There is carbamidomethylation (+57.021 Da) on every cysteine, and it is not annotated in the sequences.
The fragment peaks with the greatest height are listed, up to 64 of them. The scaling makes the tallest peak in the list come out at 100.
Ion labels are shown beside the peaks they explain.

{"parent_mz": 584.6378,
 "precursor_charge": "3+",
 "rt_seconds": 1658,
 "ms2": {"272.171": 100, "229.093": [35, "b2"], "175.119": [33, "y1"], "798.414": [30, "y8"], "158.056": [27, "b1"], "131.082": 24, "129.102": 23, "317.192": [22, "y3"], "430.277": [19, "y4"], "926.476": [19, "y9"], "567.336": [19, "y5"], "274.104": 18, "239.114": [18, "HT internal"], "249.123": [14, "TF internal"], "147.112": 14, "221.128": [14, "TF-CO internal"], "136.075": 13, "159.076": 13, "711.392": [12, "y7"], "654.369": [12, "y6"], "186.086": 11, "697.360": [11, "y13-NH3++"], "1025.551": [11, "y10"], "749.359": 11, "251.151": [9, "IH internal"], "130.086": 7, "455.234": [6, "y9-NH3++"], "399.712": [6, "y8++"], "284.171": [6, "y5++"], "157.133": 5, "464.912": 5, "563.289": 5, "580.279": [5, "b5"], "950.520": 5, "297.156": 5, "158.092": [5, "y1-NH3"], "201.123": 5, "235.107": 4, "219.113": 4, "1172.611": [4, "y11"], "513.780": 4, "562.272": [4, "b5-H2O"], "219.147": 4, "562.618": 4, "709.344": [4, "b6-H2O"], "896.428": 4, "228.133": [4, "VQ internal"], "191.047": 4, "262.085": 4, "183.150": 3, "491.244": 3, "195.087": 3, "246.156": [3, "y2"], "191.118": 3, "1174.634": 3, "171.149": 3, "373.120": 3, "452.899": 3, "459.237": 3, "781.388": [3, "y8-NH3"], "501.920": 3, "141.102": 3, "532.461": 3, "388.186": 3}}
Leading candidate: [Carbamyl]-NAIHTFVQSGSHLAAR
Estimated confidence: 99%
Modified residues: carbamylation on the N-terminus
Monoisotopic mass: 1750.8863 Da
Precursor mass error: +3.0 ppm
Intensity explained: 51%
Source protein: Catalase (CAT, P04040)
Protein's organism: Homo sapiens
Observed mass: 1750.892 Da
Order taken from the database: I3-T5

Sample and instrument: The sample material stems from Homo sapiens. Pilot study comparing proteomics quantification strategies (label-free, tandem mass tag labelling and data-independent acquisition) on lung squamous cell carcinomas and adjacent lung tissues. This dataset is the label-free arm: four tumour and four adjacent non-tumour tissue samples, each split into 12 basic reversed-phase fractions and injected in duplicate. enzyme=trypsin. Fragmentation technique: HCD.